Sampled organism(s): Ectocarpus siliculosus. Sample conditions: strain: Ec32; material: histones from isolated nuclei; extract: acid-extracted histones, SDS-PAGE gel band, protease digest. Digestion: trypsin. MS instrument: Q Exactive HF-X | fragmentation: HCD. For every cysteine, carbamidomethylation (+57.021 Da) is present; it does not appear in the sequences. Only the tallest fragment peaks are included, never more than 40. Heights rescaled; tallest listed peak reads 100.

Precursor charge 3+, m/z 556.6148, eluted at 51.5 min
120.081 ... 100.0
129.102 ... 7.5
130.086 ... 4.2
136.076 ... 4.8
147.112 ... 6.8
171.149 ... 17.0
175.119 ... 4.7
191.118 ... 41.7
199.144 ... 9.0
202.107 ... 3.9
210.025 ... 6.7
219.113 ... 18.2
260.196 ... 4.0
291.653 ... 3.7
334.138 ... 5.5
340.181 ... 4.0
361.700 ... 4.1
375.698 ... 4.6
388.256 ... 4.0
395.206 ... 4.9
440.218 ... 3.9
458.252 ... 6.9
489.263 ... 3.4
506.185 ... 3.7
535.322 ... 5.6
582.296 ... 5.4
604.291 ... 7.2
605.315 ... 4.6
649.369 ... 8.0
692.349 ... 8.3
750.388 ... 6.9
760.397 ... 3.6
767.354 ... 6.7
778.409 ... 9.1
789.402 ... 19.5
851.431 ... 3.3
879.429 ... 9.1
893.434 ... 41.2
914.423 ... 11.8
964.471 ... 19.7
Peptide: PAGREAPAEPSFPWR (0.99)
Mods: none; Elemental formula: C76H110N22O21; Calculated monoisotopic mass: 1666.8216 Da; Explained intensity: 42%; Bond coverage: 8 of 14; Order not fixed by the main ion series: P1-A6, P13-W14
Peaks accounted for: y_1 at 175.119; y_3 at 458.252; y_4 at 605.315; y_5 at 692.349; y_6 at 789.402; y_6^2 at 395.206; b_6 at 582.296; b_6^2 at 291.653; b_7^2 at 340.181; b_8 at 750.388; b_8^2 at 375.698; b_9 at 879.429; b_9^2 at 440.218; a_9 at 851.431; F immonium at 120.081
Likely co-fragmented peptide: FADENFQLK/2 at m/z 556.27, with y_1 at 147.112; b_2 at 219.113; y_2 at 260.196; b_3 at 334.138; y_3 at 388.256; y_4 at 535.322; y_5 at 649.369; y_6 at 778.409; y_7 at 893.434; y_8 at 964.471